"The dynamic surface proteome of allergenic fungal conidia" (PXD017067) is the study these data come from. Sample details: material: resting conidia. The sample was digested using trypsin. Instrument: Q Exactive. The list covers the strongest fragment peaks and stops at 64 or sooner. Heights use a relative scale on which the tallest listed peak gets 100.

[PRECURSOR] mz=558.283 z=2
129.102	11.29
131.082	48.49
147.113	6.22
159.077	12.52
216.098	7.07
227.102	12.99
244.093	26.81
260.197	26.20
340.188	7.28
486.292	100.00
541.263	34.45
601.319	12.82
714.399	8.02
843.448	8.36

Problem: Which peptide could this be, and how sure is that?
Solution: SANEIDPELK
Match probability: 99%

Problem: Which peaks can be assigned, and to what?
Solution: 147.11 -> y1 +K, 260.20 -> y2 +L, 486.29 -> y4 +PE, 601.32 -> y5 +D, 714.40 -> y6 +I, 843.45 -> y7 +E, 159.08 -> b2 +SA, 129.10 -> y1-H2O, 131.08 -> a2, 216.10 -> int NE-CO, 227.10 -> int PE, 244.09 -> int NE, 340.19 -> int PEL

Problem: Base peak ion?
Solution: Ion: y4. m/z: 486.292. Corresponds to the last 4 residues (PELK), charge 1+.

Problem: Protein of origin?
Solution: Dipeptidyl-peptidase 5 (AFUA_2G09030, P0C959, Aspergillus fumigatus), residues 426 to 435.